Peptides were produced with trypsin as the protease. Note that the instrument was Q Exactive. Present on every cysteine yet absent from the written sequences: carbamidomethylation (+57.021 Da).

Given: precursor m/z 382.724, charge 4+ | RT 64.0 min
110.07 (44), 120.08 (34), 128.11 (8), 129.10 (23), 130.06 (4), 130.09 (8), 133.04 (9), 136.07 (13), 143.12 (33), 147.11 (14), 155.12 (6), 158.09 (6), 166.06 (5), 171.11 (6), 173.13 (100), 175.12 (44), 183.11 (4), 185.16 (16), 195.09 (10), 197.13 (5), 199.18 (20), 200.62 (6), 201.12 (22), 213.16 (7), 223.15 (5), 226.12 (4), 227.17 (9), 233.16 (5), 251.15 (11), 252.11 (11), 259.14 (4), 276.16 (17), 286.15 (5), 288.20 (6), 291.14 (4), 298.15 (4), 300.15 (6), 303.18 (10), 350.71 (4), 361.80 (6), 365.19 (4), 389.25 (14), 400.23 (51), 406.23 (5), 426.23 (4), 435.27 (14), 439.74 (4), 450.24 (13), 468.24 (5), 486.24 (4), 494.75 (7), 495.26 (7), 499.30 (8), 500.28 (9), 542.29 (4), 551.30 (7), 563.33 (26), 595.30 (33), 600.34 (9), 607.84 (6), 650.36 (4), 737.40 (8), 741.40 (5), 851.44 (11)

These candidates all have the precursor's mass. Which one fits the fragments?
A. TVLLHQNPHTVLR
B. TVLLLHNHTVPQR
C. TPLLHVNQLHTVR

Choice B, TVLLLHNHTVPQR.

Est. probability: 0.99
Assignments: immonium H = 110.07, y1-NH3 = 158.09, a2 = 173.13, y1 = 175.12, b2-H2O = 183.11, internal VL-CO = 185.16, internal VP = 197.13, internal LL-CO = 199.18, y3²⁺ = 200.62, b2 = 201.12, internal VL = 213.16, internal LH-CO = 223.15, internal PQ = 226.12, internal LL = 227.17, internal LH = 251.15, internal HN = 252.11, y2-NH3 = 286.15, y2 = 303.18, internal LHN = 365.19, y3 = 400.23, y7²⁺ = 426.23, y8-NH3²⁺ = 486.24, y8²⁺ = 494.75, y8²⁺ iso1 = 495.26, y4 = 499.30, y9-H2O²⁺ = 542.29, y9²⁺ = 551.30, y5 = 600.34, y10²⁺ = 607.84, y6 = 737.40, y7 = 851.44